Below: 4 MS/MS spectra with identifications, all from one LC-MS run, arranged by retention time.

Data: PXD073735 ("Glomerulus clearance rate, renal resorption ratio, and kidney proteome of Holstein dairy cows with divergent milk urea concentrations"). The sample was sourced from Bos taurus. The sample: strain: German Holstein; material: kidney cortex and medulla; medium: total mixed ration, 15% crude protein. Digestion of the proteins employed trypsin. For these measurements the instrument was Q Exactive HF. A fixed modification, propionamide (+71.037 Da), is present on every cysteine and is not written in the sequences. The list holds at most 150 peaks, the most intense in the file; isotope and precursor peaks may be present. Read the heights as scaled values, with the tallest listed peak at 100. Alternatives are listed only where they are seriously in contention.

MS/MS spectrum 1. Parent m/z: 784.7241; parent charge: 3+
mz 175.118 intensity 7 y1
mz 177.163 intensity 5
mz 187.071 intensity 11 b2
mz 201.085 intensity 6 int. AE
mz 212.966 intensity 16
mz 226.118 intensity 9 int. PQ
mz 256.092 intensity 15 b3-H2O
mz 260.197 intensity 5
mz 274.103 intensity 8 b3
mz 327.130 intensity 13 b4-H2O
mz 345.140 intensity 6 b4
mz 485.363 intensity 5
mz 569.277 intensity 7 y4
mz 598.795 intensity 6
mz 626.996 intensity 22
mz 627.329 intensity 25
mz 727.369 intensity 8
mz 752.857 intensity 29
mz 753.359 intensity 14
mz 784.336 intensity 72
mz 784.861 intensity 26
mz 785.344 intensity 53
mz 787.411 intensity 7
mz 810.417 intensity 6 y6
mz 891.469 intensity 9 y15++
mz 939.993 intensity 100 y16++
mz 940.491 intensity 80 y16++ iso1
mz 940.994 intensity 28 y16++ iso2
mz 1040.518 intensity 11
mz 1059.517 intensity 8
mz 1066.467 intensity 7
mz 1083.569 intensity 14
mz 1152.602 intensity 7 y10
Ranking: {"DASAEPPQYQLLTGAQIHQER": "90%"}
Calculated mass: 2351.1506 Da
Backbone bonds with an ion: 9 of 20
Measured neutral mass: 2351.150 Da

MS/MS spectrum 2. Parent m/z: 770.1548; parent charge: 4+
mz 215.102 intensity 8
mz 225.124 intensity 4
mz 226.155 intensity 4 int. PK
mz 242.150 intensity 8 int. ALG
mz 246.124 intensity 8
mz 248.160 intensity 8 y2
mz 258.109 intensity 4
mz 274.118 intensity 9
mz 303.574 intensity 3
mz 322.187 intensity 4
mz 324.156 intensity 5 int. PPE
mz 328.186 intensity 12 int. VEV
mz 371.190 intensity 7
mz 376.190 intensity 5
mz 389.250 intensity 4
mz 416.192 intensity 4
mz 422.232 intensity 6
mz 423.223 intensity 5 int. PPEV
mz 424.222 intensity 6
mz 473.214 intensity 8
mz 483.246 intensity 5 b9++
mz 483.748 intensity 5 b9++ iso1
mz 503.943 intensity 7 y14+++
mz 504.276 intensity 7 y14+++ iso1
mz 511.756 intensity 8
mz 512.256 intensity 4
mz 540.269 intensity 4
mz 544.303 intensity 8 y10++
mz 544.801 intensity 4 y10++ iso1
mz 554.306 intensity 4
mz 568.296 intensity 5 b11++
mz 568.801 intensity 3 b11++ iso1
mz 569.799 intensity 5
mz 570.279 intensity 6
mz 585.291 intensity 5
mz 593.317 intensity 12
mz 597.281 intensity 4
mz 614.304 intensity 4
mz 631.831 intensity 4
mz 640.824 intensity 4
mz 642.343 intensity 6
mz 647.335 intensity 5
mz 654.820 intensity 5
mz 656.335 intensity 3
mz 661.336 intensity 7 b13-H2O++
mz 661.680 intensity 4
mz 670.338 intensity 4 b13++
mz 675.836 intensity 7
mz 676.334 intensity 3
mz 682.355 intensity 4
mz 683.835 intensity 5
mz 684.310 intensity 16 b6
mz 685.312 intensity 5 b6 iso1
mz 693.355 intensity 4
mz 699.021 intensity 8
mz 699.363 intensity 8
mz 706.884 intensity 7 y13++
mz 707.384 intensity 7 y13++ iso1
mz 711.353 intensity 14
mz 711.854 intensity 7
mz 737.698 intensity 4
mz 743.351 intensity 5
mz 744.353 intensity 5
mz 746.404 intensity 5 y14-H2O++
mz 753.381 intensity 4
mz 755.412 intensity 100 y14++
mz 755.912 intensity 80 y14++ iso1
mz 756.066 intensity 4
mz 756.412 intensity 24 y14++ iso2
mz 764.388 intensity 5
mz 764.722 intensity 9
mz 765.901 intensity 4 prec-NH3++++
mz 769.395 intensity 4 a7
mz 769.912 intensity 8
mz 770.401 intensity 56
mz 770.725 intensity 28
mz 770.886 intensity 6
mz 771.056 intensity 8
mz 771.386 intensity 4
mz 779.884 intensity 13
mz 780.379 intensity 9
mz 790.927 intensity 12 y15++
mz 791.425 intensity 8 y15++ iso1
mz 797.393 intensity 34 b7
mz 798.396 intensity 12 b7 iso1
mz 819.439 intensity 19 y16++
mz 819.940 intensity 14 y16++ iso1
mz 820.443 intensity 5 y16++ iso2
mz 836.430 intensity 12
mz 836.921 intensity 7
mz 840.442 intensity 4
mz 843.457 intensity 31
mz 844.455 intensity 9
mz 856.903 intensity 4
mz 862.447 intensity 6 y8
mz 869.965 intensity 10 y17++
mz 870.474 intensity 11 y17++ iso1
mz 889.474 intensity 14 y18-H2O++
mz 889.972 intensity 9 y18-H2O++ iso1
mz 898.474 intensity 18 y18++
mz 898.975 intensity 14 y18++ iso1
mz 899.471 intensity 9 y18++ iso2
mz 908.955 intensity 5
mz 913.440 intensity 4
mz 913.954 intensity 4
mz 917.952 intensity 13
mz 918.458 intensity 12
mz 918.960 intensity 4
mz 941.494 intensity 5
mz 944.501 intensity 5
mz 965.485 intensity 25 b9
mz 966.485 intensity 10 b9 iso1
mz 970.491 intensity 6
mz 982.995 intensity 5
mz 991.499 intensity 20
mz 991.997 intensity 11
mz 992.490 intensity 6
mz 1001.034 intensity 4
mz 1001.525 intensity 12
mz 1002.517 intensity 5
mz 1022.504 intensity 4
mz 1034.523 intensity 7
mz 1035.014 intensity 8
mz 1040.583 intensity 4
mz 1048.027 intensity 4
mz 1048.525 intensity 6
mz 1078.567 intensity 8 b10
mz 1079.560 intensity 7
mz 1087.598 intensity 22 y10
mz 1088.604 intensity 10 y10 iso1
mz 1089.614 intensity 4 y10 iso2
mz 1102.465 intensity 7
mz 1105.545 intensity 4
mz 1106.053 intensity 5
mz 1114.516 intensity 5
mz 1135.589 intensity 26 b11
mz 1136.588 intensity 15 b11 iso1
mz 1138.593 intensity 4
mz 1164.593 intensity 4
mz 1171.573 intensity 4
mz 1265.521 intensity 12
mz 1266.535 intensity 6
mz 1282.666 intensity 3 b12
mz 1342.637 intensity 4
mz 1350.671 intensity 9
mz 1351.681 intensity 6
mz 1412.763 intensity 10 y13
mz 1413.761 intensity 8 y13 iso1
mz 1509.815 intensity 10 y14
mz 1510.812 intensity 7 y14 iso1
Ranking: {"LNDGHFIPALGFGTGAPPEVPKSEAVEVTK": "90%"}
Calculated mass: 3076.5870 Da
Backbone bonds with an ion: 14 of 29
Measured neutral mass: 3076.590 Da

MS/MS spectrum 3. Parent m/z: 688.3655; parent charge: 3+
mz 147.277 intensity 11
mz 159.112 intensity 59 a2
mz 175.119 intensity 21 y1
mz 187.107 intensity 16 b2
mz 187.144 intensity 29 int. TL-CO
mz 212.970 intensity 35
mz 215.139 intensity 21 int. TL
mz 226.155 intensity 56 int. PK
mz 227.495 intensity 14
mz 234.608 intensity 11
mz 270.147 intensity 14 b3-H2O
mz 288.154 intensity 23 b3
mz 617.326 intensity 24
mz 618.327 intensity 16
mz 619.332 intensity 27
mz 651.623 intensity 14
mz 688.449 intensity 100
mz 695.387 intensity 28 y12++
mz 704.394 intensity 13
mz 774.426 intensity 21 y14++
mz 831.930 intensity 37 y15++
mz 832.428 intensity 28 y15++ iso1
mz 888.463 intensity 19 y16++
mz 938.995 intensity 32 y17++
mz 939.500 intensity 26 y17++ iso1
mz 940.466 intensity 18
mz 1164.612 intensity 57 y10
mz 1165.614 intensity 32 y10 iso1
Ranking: {"SVTLDSAPKPFTDVSIVMR": "90%"}
Calculated mass: 2062.0769 Da
Backbone bonds with an ion: 7 of 18
Measured neutral mass: 2062.075 Da

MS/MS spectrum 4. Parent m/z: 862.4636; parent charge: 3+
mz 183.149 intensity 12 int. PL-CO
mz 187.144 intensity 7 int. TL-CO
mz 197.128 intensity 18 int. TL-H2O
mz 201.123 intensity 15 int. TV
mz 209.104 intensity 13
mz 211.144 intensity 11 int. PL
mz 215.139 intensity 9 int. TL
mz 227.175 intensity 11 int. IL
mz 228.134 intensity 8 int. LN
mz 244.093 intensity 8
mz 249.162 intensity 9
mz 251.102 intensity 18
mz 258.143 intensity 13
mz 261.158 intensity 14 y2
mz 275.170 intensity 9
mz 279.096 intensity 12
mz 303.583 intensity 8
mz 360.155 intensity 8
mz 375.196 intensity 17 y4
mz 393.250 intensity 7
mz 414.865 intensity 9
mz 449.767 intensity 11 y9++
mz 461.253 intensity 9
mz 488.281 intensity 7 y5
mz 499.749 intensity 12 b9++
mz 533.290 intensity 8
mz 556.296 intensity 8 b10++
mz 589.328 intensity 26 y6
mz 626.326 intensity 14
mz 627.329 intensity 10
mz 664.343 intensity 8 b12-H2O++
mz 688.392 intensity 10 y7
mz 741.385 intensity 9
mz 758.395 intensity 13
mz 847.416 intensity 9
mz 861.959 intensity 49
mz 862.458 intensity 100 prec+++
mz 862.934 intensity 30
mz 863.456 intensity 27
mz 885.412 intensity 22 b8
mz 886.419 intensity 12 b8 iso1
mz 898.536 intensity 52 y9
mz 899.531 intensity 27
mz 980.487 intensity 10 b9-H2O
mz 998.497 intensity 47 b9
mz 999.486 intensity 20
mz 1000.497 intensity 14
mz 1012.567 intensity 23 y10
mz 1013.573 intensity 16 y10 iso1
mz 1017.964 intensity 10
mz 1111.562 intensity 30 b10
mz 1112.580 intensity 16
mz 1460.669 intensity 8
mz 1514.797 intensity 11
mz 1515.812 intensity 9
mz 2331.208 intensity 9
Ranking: {"ESHPATVYILFSDLNPLVTLGGNK": "90%"}
Calculated mass: 2584.3537 Da
Backbone bonds with an ion: 10 of 23
Measured neutral mass: 2584.369 Da